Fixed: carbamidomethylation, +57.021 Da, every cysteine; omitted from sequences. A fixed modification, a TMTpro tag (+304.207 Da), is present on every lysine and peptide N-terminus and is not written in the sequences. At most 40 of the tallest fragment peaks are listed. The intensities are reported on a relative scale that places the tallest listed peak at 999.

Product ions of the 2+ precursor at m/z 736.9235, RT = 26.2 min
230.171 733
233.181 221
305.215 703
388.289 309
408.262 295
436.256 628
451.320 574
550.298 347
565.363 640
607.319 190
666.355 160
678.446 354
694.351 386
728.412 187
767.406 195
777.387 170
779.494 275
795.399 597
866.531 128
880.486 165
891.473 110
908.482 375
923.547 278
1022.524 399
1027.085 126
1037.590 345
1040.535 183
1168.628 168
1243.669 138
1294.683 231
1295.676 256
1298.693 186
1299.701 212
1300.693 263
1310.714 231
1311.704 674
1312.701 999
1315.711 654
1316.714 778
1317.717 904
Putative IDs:
- MNGSTLNK	0.99
Formula: C50[13C]14H111N13[15N]4O19S; Monoisotopic mass: 1471.8314 Da; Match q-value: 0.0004; Order taken from the database: none
Assignments: 305.22 intact tag, 565.36 y2, 436.26 b1, 795.40 b5, 451.32 y1, 1022.52 b7, 694.35 b4, 908.48 b6, 678.45 y3, 550.30 b2, 1037.59 y7, 408.26 a1, 923.55 y6, 779.49 y4, 767.41 a5, 607.32 b3, 728.41 precursor-NH3++, 777.39 b5-H2O, 880.49 a6, 666.36 a4, 866.53 y5

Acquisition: This one is from Homo sapiens. Enzymatic digestion was performed using trypsin. How were the ions fragmented? By HCD.